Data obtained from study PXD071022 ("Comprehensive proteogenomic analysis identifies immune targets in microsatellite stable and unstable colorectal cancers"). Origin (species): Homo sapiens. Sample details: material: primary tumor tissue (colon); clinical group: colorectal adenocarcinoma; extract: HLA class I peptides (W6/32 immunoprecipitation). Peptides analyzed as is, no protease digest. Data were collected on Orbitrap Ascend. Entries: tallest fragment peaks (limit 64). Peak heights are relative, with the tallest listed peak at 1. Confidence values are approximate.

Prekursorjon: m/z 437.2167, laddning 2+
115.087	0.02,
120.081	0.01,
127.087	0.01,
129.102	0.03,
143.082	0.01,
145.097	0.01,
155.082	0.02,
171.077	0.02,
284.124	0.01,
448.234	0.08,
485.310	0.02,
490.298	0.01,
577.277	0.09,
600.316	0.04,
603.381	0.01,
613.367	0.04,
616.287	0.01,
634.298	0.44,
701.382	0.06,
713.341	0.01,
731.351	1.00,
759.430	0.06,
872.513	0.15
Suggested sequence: AAPGEARAM
ID confidence: 99%
Calculated mass: 872.4174 Da
Precursor mass error: +1.6 ppm
Cleavages seen: 4 of 8
Protein's organism: Homo sapiens
Observed mass: 872.419 Da
Annotation: {"a2": 115.09, "internal-PG-28": 127.09, "b2": 143.08, "internal-PG": 155.08, "internal-PGE": 284.12, "y4": 448.23, "y5": 577.28, "y6-18": 616.29, "y6": 634.30, "y7-18": 713.34, "y7": 731.35}